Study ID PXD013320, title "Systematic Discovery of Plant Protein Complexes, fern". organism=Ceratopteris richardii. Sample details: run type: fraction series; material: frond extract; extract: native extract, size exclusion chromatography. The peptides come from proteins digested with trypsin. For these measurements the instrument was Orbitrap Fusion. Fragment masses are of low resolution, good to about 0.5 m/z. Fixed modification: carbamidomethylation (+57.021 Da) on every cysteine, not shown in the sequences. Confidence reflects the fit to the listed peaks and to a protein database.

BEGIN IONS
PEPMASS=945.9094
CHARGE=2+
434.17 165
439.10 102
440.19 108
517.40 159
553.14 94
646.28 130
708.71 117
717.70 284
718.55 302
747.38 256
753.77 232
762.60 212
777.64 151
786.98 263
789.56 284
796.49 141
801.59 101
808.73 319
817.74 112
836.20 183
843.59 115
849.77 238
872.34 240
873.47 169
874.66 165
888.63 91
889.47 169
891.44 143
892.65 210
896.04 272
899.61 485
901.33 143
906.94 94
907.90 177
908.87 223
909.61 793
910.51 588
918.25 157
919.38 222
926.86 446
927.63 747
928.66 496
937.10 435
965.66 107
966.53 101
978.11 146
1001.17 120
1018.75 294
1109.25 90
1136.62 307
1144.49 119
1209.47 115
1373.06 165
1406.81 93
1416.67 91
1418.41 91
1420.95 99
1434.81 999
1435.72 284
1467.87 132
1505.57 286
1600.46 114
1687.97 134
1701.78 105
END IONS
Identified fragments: 646.28 -> y5, 747.38 -> y6 +T, 965.66 -> y8 +SM, 1434.81 -> y12, 1505.57 -> y13 +A, 817.74 -> y14 2+ +Q, 1144.49 -> b10, 1416.67 -> y12-H2O, 440.19 -> b4-NH3, 937.10 -> precursor-H2O 2+, 1435.72 -> y12 13C
Assignment: QEQAPENESMTQDQQK
Chance of being right: 0.90
Modifications: none
Mass error: -1.0 ppm
Backbone bonds with an ion: 6 of 15
From protein: Uncharacterized protein (KP509_34G055000, A0A8T2QK62)
Position in protein: 6852-6867
Order not fixed by the main ion series: Q1-E2, P5-E8, S9-M10, Q12-K16